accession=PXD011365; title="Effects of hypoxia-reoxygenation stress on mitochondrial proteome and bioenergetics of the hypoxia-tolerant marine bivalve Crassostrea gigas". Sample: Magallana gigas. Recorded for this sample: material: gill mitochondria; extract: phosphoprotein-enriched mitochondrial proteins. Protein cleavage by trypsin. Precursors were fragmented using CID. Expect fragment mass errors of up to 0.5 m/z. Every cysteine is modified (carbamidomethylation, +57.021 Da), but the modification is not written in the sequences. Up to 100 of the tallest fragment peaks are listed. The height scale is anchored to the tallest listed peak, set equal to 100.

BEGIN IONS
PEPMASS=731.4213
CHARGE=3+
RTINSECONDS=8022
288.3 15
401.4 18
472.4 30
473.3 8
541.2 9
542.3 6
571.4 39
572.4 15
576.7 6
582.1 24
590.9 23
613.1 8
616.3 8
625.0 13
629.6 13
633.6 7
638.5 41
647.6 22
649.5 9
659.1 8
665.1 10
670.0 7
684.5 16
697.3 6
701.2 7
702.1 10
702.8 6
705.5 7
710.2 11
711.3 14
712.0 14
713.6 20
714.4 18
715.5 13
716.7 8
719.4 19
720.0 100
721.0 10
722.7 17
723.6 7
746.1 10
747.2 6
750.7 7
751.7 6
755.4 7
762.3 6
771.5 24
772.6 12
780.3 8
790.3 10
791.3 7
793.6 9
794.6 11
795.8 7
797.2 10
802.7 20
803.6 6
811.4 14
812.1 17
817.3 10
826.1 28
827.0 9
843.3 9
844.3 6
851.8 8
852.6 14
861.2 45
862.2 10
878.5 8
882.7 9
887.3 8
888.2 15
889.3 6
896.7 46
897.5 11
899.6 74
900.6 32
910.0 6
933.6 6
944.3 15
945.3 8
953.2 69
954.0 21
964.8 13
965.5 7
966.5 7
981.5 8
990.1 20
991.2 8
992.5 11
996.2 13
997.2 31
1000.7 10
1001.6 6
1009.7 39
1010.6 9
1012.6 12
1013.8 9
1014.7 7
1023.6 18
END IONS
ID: QYKPVVYSNTIQSLVAIIR (firm, 99%)
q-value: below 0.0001 | Protein: Guanine nucleotide-binding protein G(O) subunit alpha (CGI_10014759, K1R2S6) | Position in protein: 68-86 | Organism: Magallana gigas | Neutral mass: 2191.242 Da | Residues the ladder does not order: Q1-V5, V6-Y7, N9-T10
Peak annotations:
y2: 288.3
y3: 401.4
y4: 472.4
y5: 571.4
y6: 684.5
y7: 771.5
y8: 899.6
y9: 1012.6
b5: 616.3
b7: 878.5
b8: 965.5
b10(2+): 590.9
b11(2+): 647.6
b14(2+): 811.4
b15(2+): 861.2
b16(2+): 896.7
b17(2+): 953.2
b18(2+): 1009.7
b11-18(2+): 638.5
y4 isotope: 473.3
y5 isotope: 572.4
y7 isotope: 772.6
y8 isotope: 900.6
y9 isotope: 1013.8